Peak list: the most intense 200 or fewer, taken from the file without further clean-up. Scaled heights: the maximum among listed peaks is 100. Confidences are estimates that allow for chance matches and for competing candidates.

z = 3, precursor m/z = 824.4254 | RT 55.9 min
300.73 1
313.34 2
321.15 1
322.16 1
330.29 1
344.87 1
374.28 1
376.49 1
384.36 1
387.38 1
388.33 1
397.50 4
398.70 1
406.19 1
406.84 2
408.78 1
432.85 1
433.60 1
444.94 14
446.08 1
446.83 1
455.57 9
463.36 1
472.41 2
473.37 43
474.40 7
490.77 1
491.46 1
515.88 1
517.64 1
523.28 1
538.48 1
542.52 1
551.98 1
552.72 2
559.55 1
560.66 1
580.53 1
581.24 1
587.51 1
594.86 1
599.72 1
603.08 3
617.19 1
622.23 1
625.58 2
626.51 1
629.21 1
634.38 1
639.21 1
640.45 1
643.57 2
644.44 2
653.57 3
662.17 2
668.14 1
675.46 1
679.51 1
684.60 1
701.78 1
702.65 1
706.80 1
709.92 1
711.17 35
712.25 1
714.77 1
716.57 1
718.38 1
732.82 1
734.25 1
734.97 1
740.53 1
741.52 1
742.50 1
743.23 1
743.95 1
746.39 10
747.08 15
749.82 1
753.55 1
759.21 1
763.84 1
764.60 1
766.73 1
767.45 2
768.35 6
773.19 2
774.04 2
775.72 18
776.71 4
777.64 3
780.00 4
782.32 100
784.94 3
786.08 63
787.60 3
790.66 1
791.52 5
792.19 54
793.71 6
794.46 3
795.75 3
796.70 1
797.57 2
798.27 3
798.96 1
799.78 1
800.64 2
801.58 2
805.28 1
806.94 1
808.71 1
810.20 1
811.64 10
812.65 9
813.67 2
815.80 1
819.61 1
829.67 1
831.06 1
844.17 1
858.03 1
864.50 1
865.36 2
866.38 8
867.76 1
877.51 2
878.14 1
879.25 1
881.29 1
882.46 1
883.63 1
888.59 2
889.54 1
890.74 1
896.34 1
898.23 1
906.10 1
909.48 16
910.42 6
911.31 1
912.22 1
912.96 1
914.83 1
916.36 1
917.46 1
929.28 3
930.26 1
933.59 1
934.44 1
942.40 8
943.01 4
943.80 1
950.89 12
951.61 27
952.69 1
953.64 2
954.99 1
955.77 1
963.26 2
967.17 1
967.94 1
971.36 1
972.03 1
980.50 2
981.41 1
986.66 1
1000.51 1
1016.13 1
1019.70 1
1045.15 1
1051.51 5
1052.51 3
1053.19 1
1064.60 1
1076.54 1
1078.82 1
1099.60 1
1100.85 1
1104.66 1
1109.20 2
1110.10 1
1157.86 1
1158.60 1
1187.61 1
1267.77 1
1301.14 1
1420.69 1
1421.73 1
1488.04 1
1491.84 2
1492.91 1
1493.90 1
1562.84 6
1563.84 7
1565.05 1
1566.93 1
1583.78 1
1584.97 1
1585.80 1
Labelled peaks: 473.37: y_2, 909.48: y_6, 455.57: y_6(2+), 980.50: y_7, 1051.51: y_8, 943.01: y_17(2+), 444.94: b_4(2+), 603.08: b_8(2+), 653.57: b_9(2+), 711.17: b_10(2+), 1491.84: b_11, 746.39: b_11(2+), 1562.84: b_12, 782.32: b_12(2+), 794.46: y_5-H2O, 811.64: y_6-H3PO4, 950.89: b_16-H3PO4(2+), 792.19: precursor-H3PO4(3+), 474.40: y_2+i, 910.42: y_6+i, 981.41: y_7+i, 1052.51: y_8+i, 1492.91: b_11+i, 1563.84: b_12+i
What it could be:
1. [+229.1629]-K[+229.1629]EGDGSATTDAAPATS[+79.9663]PK[+229.1629]	good
2. [+229.1629]-K[+229.1629]EGDGSATTDAAPAT[+79.9663]SPK[+229.1629]	speculative
Formula: C93[13C]12H175N23[15N]3O39P | Theoretical neutral mass: 2470.2561 Da | Error: -0.7 ppm | Intensity explained: 52% | Bond coverage: 8 of 17 | Taxon: Mus musculus

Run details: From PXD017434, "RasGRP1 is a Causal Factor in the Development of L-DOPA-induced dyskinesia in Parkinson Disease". In terms of species, the sample is from Mus musculus. Protein digestion was performed with trypsin. Spectra were recorded on Orbitrap Fusion using CID fragmentation. Fragments were measured at unit resolution, so match them within 0.5 m/z.